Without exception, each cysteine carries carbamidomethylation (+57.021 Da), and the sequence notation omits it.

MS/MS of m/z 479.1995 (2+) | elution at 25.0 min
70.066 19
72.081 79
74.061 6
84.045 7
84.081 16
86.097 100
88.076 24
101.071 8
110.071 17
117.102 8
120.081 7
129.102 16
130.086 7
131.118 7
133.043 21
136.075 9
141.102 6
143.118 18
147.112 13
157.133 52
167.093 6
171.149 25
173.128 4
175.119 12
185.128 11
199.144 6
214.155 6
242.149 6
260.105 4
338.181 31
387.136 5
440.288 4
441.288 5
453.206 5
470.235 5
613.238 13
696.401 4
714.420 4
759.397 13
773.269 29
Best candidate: ALCCDYR
Certainty: 98%
Mods: only the fixed ones | Calculated mass: 956.3844 Da | Explained intensity: 45% | Bonds covered: 5 of 6 | Peptide ends: one end was not made by the enzyme | Order not fixed by the main ion series: A1-L2
Assigned peaks:
86.097: immonium L/I
133.043: immonium C(cam)
136.075: immonium Y
157.133: a2
175.119: y1
185.128: b2
338.181: y2
387.136: y5^2
453.206: y3
613.238: y4
773.269: y5

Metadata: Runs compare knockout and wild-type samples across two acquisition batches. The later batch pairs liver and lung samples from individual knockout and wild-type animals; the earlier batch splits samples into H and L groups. Proteins were digested with trypsin. Fragmentation: HCD.